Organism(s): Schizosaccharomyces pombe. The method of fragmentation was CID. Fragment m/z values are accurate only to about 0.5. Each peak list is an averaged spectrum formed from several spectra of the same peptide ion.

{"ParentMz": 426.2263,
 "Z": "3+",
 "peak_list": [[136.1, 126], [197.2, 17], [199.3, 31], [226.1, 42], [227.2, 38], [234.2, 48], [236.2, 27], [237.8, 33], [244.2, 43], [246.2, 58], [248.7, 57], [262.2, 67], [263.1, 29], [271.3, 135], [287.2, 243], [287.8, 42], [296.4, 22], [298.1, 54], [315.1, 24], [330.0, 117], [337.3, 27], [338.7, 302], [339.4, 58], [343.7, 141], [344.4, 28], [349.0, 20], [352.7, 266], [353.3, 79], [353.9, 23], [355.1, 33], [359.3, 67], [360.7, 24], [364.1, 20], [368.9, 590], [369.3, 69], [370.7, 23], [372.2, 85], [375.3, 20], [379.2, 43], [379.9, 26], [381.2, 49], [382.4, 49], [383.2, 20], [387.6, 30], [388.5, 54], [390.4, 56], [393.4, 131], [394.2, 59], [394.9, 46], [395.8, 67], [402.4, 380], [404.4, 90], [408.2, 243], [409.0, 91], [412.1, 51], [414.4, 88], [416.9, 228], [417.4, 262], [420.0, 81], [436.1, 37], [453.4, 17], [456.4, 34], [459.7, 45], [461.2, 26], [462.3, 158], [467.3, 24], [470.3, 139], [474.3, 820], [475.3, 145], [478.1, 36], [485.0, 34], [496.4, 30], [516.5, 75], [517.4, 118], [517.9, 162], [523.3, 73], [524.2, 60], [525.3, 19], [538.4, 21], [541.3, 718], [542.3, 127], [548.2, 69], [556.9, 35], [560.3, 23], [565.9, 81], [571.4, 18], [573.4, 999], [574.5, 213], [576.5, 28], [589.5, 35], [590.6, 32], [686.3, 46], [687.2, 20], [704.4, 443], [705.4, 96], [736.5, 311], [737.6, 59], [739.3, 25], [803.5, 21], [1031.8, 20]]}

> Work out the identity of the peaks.
- immonium Y, 136.1
- y4 2+, 271.3
- b5 2+, 287.2
- y5 2+, 352.7
- b6 2+, 368.9
- y3, 404.4
- y6 2+, 417.4
- y4, 541.3
- y4 M+1, 542.3
- b9 2+ or y9-H2O 2+, 565.9
- b5, 573.4
- b5 M+1, 574.5
- y5, 704.4
- y5 M+1, 705.4
- b6, 736.5
- b6 M+1, 737.6

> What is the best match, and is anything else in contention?
KLSDEYHRTK
Estimated confidence: 99%

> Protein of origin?
HMG box-containing protein C19G7.04 (SPBC19G7.04, O42953), residues 335 to 344.

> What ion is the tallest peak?
m/z 573.4 represents b5, namely the first 5 residues (KLSDE), charge 1+.

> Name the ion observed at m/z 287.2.
Peak m/z 287.2 -> b5 2+: the first 5 residues (KLSDE), charge 2+.